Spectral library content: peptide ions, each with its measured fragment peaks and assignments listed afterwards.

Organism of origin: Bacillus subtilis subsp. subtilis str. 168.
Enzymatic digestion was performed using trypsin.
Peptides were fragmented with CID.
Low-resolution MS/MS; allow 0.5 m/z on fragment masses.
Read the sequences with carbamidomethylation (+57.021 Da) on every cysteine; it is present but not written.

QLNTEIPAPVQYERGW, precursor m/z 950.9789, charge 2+
- 422.17, 5
- 440.23, 3 (b4-NH3)
- 551.25, 11
- 552.32, 3
- 568.32, 5 (b5-H2O)
- 569.25, 6 (b5-NH3)
- 586.35, 3 (b5)
- 649.37, 3 (y11-H2O^2)
- 664.33, 6
- 665.44, 3
- 681.38, 12 (b6-H2O)
- 682.33, 13 (b6-NH3)
- 699.33, 12 (b6)
- 700.44, 3 (b6+i)
- 710.43, 4 (y5)
- 830.33, 3
- 838.41, 6 (y6)
- 849.34, 4
- 850.46, 3
- 867.52, 5 (b8)
- 898.63, 4
- 924.37, 11
- 928.77, 3
- 933.32, 16
- 934.25, 3
- 941.95, 15 (p-H2O^2)
- 942.64, 6
- 1016.61, 5 (y8-H2O)
- 1034.57, 19 (y8)
- 1035.56, 7 (y8+i)
- 1105.69, 2 (y9)
- 1163.64, 4 (a11)
- 1202.65, 100 (y10)
- 1203.65, 50 (y10+i)
- 1234.66, 9
- 1235.70, 7
- 1315.72, 14 (y11)
- 1316.79, 7 (y11+i)
- 1444.90, 3 (y12)
- 1545.78, 3 (y13)
Confidence: confident, 99%